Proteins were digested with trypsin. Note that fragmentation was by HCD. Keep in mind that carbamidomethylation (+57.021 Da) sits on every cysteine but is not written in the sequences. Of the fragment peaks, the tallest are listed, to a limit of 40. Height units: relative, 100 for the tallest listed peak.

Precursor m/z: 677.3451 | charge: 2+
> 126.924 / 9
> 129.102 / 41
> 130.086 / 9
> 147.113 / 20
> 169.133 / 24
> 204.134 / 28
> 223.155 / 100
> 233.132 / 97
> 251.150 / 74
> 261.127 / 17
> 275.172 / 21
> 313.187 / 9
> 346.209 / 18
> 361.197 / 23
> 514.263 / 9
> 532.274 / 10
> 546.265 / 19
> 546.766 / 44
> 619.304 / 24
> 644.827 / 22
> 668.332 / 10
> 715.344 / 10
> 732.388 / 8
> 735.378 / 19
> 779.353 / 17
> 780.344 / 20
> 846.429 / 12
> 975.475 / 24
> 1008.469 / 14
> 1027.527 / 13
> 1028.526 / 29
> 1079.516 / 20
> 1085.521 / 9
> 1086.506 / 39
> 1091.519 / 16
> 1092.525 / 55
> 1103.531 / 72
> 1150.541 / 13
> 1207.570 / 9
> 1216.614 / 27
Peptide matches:
1) HIQENISGEAAGK: secure, 99%
Molecular formula: C56H92N18O21 | Precursor error: +5.3 ppm | Explained intensity: 62% | Order taken from the database: G8-E9
Ion assignments: y1-H2O 129.10; y1-NH3 130.09; y1 147.11; y2 204.13; a2 223.16; b2 251.15; y3 275.17; y4 346.21; b3-H2O 361.20; y6-H2O 514.26; y6 532.27; y7 619.30; parent-H2O 2+ 668.33; y8 732.39; b6 735.38; y9 846.43; y10 975.48; b9 1008.47; b10 1079.52; y11-H2O 1085.52; y11-NH3 1086.51; y11 1103.53; b11 1150.54; b12 1207.57; y12 1216.61